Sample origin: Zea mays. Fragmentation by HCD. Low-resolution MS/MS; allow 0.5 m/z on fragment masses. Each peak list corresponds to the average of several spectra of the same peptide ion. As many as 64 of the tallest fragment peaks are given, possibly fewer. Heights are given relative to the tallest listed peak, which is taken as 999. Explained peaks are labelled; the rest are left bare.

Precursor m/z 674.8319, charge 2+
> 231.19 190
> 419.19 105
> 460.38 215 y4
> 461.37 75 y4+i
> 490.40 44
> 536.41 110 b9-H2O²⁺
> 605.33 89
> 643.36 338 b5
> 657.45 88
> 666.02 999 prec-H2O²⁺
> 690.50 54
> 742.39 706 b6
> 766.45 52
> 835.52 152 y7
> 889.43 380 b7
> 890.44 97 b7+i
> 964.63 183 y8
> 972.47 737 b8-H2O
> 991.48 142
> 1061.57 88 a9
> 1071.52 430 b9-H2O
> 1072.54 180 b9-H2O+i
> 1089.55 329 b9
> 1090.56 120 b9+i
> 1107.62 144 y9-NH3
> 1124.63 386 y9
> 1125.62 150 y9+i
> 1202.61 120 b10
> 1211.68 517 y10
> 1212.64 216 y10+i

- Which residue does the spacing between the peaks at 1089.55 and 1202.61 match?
  Observed difference: 113.06. Matching residue: leucine or isoleucine (L/I). Residue mass: 113.08.

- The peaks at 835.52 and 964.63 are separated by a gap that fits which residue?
  The two peaks differ by 129.11; this matches glutamate (E), residue mass 129.04.

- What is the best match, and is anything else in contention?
  HSC(+57.02)EEVFTVLK
Conf.: confident
Not ruled out: none in contention

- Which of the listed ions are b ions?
  b5, b6, b7, b9 and b10.